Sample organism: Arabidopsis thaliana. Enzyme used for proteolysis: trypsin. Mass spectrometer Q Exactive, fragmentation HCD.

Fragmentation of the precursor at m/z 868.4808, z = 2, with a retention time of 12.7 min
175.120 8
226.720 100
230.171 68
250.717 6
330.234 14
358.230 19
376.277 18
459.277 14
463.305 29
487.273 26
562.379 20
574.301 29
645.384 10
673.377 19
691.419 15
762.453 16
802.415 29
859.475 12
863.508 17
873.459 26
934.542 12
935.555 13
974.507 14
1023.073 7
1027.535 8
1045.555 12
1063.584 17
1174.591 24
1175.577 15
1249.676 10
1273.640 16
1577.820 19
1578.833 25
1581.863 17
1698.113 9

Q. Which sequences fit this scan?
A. [+229.1629]-QESVEATAEVSK[+229.1629]
Est. probability: 90%

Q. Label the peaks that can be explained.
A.
ion	m/z
cleaved tag	230.171
a(1)	330.234
b(1)	358.230
y(1)	376.277
a(2)	459.277
y(2)	463.305
b(2)	487.273
y(3)	562.379
b(3)	574.301
a(4)	645.384
b(4)	673.377
y(4)	691.419
y(5)	762.453
b(5)	802.415
prec-H2O++	859.475
y(6)	863.508
b(6)	873.459
y(7)	934.542
y(7) M+1	935.555
b(7)	974.507
b(8)-H2O	1027.535
b(8)	1045.555
y(8)	1063.584
b(9)	1174.591
b(9) M+1	1175.577
y(10)	1249.676
b(10)	1273.640